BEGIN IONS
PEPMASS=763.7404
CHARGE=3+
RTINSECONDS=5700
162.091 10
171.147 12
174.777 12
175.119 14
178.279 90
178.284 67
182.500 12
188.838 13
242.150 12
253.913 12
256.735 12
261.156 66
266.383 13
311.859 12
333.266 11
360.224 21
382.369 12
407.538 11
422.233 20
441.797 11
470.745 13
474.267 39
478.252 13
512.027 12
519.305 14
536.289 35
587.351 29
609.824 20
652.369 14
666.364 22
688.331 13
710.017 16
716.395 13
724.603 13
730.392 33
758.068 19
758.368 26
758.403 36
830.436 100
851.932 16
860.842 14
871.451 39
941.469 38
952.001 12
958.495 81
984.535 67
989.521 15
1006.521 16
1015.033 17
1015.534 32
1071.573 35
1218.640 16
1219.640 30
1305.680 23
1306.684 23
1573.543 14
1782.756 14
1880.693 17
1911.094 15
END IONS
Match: GSEEVQKLISFLQNELNVNK
Assignment confidence: 99%
Elemental formula: C100H165N27O34
Monoisotopic mass: 2288.2012 Da
Precursor error: -0.8 ppm
Intensity explained: 61%
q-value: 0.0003
Protein: Isocitrate dehydrogenase [NADP] (icd, P39126)
Protein positions: 159-178
Species: Bacillus subtilis
Order taken from the database: G1-K7, N19-K20
Assigned peaks: internal LQ = 242.150; y2+ = 261.156; y3+ = 360.224; y8-H2O++ = 470.745; y4+ = 474.267; b10++ = 536.289; y5+ = 587.351; b11++ = 609.824; b12++ = 666.364; y6+ = 716.395; b13++ = 730.392; p-NH3+++ = 758.068; b7+ = 758.368; p-NH3+++ iso1 = 758.403; y7+ = 830.436; b15++ = 851.932; b8+ = 871.451; y8-NH3+ = 941.469; y8+ = 958.495; b9+ = 984.535; b18-NH3++ = 1006.521; b18++ = 1015.033; b18++ iso1 = 1015.534; b10+ = 1071.573; b11+ = 1218.640; y11+ = 1305.680; y11+ iso1 = 1306.684

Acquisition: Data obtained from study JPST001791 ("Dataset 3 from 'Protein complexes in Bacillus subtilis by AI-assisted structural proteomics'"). Material from Bacillus subtilis subsp. subtilis str. 168 was analysed. Recorded for this sample: strain: 168; material: cells, soluble proteome; treatment: in-cell crosslinking with DSSO; extract: crosslinked peptides enriched by cation exchange and size exclusion chromatography. Protease for the digest: trypsin. Data were collected on Orbitrap Fusion Lumos.